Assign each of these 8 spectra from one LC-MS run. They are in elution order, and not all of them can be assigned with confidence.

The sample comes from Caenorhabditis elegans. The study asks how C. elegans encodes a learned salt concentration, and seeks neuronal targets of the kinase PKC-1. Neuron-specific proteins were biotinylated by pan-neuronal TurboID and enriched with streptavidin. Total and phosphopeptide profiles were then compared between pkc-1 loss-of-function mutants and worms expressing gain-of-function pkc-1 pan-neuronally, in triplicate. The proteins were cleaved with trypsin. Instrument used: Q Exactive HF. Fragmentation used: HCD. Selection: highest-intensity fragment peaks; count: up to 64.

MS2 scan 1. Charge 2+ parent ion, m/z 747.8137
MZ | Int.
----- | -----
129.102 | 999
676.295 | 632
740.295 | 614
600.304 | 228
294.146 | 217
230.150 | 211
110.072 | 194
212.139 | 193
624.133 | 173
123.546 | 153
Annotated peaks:
y2	294.146
y6	740.295
b2	230.150
y1-H2O	129.102
y6-CH4SO	676.295
b2-H2O	212.139
Potential peptides:
  KTS(ph)TSGIPDSM(ox)M(ox)K (0.35)
  KTSTS(ph)GIPDSM(ox)M(ox)K (0.30)
  KTST(ph)SGIPDSM(ox)M(ox)K (0.15)
  another sequence or form (0.20)
Same sequence; the site is what is uncertain.
Neutral mass: 1493.613 Da

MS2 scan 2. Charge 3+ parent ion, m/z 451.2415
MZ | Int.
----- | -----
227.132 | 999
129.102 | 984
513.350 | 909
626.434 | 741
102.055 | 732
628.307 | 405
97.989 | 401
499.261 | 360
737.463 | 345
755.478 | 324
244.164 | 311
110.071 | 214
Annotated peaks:
y2	244.164
y4	513.350
y5	626.434
y6	755.478
y1-H2O	129.102
y6-H2O	737.463
b5-H3PO4	499.261
b6-H3PO4	628.307
imm(E)	102.055
Potential peptides:
  RSSS(ph)VEIIRPK (0.35)
  RS(ph)SSVEIIRPK (0.30)
  RSS(ph)SVEIIRPK (0.30)
Same sequence; the site is what is uncertain.
Neutral mass: 1350.703 Da

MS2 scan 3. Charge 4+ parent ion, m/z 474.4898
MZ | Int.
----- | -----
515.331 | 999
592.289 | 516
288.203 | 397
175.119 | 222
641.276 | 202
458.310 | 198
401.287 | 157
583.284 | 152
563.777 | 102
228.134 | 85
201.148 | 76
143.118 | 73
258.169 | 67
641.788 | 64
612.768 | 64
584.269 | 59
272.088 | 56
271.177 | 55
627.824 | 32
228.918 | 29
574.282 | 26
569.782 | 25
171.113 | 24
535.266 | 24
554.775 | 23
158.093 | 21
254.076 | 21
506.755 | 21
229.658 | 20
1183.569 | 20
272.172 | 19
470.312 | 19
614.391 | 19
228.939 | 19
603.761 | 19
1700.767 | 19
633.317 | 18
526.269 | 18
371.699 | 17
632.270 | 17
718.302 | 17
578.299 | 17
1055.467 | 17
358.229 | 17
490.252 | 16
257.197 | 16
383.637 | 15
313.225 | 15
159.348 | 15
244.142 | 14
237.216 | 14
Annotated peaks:
y1	175.119
y2	288.203
y3	401.287
y3++	201.148
y4	515.331
y4++	258.169
b8++	612.768
b9++	641.276
b13+++	574.282
y1-NH3	158.093
y2-NH3	271.177
b8-H3PO4++	563.777
b8-H2O++	603.761
b9-H3PO4	1183.569
b9-H3PO4++	592.289
b9-H2O++	632.270
internal-IG-CO	143.118
internal-IG	171.113
internal-NI	228.134
Potential peptides:
  FRY(ph)RT(ph)NIIGVNILR (0.65)
  FRY(ph)RT(ph)NIIVGNILR (0.10)
  another sequence or form (0.25)
These differ by one swap of neighbours.
Neutral mass: 1893.930 Da

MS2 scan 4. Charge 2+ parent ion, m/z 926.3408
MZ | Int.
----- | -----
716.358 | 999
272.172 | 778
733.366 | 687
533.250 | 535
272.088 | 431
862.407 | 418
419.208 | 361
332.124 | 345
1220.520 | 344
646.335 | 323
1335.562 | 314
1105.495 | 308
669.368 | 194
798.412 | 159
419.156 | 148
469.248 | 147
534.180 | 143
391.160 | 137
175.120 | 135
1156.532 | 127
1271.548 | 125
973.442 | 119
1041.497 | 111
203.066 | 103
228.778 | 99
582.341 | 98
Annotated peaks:
y1	175.120
y2	272.172
y3	419.208
y4	533.250
y5	646.335
y6	733.366
y7	862.407
y9	1105.495
y10	1220.520
b2	203.066
y4-CH4SO	469.248
y6-CH4SO	669.368
y7-CH4SO	798.412
y8-NH3	973.442
y9-CH4SO	1041.497
y11-CH4SO	1271.548
b3-H3PO4	272.088
b4-H3PO4	419.156
b5-H3PO4	534.180
Potential peptides:
  SDS(ph)FDDDQESLNM(ox)PR (0.98)
Theoretical neutral mass: 1850.6666 Da
Explained intensity: 72%
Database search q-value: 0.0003
Neutral mass: 1850.667 Da

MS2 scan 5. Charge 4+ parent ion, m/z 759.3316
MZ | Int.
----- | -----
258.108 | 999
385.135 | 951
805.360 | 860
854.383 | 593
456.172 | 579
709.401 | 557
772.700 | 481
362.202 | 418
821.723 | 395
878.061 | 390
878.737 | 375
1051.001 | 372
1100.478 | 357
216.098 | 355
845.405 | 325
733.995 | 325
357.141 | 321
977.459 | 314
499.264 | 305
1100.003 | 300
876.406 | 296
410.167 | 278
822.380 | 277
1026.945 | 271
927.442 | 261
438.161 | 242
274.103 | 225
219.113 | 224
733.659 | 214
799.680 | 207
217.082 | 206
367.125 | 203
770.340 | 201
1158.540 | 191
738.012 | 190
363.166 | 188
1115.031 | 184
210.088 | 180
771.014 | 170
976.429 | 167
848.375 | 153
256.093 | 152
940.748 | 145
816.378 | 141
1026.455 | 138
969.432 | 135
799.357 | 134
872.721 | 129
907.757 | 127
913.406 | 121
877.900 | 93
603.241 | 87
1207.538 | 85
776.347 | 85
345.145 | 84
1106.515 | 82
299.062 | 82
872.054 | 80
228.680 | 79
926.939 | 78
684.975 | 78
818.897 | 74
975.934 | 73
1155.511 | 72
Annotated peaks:
y3	362.202
y4	499.264
y6	709.401
y7	876.406
y16++	975.934
y17++	1026.455
y18++	1100.003
y18+++	733.659
y19+++	776.347
y20++	1207.538
y20+++	805.360
y21+++	854.383
y22+++	878.061
b2	217.082
b3	274.103
y14-H3PO4++	818.897
y16-H3PO4++	926.939
y17-H3PO4++	977.459
y18-H3PO4++	1051.001
y19-H3PO4++	1115.031
y19-NH3++	1155.511
y20-H3PO4++	1158.540
b3-H2O	256.093
b4-H2O	385.135
b5-H2O	456.172
b6-H2O	603.241
b14-H2O++	770.340
internal-SQ	216.098
internal-AF	219.113
internal-EQ	258.108
internal-FSQ	363.166
y18+++ isotope	733.995
y16++ isotope	976.429
Potential peptides:
  ESGEAFSQFTSEKEQDRSDS(ph)PIHSQK (0.90)
Theoretical neutral mass: 3033.2989 Da
Explained intensity: 62%
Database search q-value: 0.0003
Neutral mass: 3033.297 Da

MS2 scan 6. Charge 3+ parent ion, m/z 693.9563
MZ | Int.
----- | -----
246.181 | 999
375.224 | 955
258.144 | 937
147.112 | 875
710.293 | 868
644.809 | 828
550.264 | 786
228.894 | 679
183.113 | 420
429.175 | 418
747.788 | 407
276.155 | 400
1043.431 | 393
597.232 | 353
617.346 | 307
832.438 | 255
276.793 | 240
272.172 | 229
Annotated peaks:
y1	147.112
y2	276.155
y3	375.224
y5	617.346
b4	550.264
b5	710.293
y2-H2O	258.144
b12-H3PO4++	747.788
Potential peptides:
  ERTYC(cam)LS(ph)DDDQEIVEK (0.90)
Theoretical neutral mass: 2078.8504 Da
Explained intensity: 53%
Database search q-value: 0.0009
Neutral mass: 2078.847 Da

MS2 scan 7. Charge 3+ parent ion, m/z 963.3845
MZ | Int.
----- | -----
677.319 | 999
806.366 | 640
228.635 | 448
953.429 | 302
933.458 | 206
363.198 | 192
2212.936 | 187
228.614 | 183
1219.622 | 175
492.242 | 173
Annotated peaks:
y3	363.198
y4	492.242
y6	677.319
y7	806.366
y8	953.429
Potential peptides:
  VLHDLGNT(ph)TGEEDDDDEFEGQETSR (0.30)
  VLHDLGNTT(ph)GEEDDDDEFEGQETSR (0.30)
  another sequence or form (0.40)
Same sequence; the site is what is uncertain.
Neutral mass: 2887.132 Da

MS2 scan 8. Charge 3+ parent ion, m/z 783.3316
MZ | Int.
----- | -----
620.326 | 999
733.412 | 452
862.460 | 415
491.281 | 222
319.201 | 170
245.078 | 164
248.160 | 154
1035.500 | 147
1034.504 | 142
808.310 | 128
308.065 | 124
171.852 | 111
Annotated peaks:
y2	248.160
y3	319.201
y5	491.281
y6	620.326
y7	733.412
y8	862.460
y10	1034.504
b7	808.310
b3-H2O	308.065
internal-DE	245.078
y10 isotope	1035.500
Potential peptides:
  ASS(ph)PEKQFDEDGDEIEATATK (0.75)
  AS(ph)SPEKQFDEDGDEIEATATK (0.15)
Same sequence; the site is what is uncertain.
Neutral mass: 2346.973 Da